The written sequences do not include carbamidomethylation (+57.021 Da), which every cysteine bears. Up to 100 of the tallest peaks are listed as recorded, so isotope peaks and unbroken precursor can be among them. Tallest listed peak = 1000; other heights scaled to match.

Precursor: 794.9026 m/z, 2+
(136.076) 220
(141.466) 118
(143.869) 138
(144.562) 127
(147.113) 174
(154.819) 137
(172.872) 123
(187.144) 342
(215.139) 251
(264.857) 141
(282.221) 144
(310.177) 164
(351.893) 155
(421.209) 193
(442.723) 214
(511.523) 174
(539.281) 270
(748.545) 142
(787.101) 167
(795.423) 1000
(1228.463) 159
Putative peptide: TLEQHDNIVTQYK - 90%
Mods: none; Chemical formula: C69H109N19O24; Monoisotopic mass: 1587.7893 Da; Precursor mass error: +0.9 ppm; Precursor neutral mass: 1587.791 Da
Assignments:
147.11  y1
310.18  y2
539.28  y4
215.14  b2
421.21  y3-17
187.14  a2
136.08  imm Y

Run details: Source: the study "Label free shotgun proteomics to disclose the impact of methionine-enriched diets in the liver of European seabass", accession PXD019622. The origin of the sample is Dicentrarchus labrax. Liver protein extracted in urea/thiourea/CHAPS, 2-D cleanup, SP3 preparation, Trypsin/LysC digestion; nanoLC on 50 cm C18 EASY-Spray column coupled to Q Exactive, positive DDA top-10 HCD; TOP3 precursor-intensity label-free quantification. Conditions of this sample: material: liver; time: 85 days of feeding. The digest was prepared with trypsin. Which instrument? Q Exactive.